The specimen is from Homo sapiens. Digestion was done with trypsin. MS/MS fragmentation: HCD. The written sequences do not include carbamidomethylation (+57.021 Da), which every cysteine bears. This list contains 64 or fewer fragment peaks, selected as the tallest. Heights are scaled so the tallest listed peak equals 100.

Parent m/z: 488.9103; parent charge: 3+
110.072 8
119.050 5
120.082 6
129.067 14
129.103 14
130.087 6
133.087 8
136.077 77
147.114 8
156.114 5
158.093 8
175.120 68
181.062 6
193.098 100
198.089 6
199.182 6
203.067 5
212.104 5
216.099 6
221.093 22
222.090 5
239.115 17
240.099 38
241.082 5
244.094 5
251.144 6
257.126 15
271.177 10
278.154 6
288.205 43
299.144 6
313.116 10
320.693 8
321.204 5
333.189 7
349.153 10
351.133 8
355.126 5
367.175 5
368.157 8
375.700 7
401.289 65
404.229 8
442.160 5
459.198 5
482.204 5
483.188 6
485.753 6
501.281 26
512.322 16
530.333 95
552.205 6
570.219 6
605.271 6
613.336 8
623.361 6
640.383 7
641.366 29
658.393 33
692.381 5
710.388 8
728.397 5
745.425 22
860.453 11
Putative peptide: GYQQQDSQELLR (prob. 99%)
Mods: none
Error: +5.9 ppm
Matched intensity: 68%
Source protein: Ubiquitin carboxyl-terminal hydrolase 16 (USP16, Q9Y5T5)
Protein positions: 294-305
Precursor neutral mass: 1463.709 Da
Residues the ladder does not order: G1-Y2
Ion assignments: 136.077 is immonium Y, 158.093 is y1-NH3, 175.120 is y1, 193.098 is a2, 198.089 is int(SQ-H2O), 203.067 is int(DS), 216.099 is int(SQ), 221.093 is b2, 244.094 is int(QD), 257.126 is int(QQ), 271.177 is y2-NH3, 288.205 is y2, 320.693 is y5-H2O^2+, 349.153 is b3, 401.289 is y3, 459.198 is b4-H2O, 485.753 is y8-H2O^2+, 512.322 is y4-H2O, 530.333 is y4, 605.271 is b5, 640.383 is y5-H2O, 641.366 is y5-NH3, 658.393 is y5, 728.397 is y6-NH3, 745.425 is y6, 860.453 is y7